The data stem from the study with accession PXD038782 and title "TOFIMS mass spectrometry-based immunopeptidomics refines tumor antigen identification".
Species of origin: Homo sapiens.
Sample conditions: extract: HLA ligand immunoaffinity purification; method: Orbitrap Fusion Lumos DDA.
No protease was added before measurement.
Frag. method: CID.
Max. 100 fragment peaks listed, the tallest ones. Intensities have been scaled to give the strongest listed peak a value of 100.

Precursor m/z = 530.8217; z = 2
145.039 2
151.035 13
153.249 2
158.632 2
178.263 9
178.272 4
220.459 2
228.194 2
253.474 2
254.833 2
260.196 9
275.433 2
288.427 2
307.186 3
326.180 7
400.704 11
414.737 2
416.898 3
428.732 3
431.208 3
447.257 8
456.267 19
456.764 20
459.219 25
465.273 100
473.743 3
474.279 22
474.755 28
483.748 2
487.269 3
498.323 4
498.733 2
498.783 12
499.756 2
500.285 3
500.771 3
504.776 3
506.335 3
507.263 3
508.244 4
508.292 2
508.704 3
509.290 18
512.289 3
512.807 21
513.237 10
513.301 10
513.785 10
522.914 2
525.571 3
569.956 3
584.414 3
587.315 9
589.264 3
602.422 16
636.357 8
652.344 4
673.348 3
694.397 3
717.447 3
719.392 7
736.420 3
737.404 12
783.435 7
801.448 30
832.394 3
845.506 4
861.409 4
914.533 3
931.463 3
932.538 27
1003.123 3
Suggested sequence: KSQDKTLKI (very high)
Modified residues: none | Calculated mass: 1059.6288 Da | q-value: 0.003 | Source protein: Monoglyceride lipase (MGLL, Q99685) | Position in protein: 255-263 | Order not shown by the fragments: T6-L7
Fragment ions: [(465.273, "b8++"), (801.448, "b7+"), (932.538, "y8+"), (459.219, "b4+"), (456.764, "b8-NH3++"), (456.267, "b8-H2O++"), (602.422, "y5+"), (260.196, "y2+"), (587.315, "b5+"), (326.180, "b3-H2O+"), (783.435, "b7-H2O+"), (845.506, "y7+"), (914.533, "y8-H2O+"), (584.414, "y5-H2O+"), (717.447, "y6+")]